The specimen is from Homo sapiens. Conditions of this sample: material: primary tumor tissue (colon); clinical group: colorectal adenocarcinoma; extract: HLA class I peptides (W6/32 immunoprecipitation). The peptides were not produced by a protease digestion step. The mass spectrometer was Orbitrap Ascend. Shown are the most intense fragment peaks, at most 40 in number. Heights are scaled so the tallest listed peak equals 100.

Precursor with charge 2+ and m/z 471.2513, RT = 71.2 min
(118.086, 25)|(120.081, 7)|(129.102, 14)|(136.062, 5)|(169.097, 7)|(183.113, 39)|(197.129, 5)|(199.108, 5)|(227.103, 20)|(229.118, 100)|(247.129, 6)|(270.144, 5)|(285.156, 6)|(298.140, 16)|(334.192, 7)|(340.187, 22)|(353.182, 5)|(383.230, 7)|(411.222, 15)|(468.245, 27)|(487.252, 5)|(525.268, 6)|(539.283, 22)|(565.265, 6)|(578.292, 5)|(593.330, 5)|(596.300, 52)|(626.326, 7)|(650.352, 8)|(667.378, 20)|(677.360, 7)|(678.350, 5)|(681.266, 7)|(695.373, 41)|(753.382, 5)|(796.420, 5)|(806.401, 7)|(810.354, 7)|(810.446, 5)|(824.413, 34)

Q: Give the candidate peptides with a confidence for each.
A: {"APELQGVEV": "probable"}

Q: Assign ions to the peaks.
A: y1 = 118.09, b2 = 169.10, internal PE-28 = 199.11, internal PE = 227.10, y2-18 = 229.12, y2 = 247.13, a3 = 270.14, internal QGV = 285.16, b3 = 298.14, internal PEL = 340.19, a4 = 383.23, b4 = 411.22, internal PELQ = 468.25, internal PELQG = 525.27, b5 = 539.28, b6-18 = 578.29, b6 = 596.30, a7 = 667.38, b7-18 = 677.36, b7-17 = 678.35, b7 = 695.37, a8 = 796.42, b8-18 = 806.40, b8 = 824.41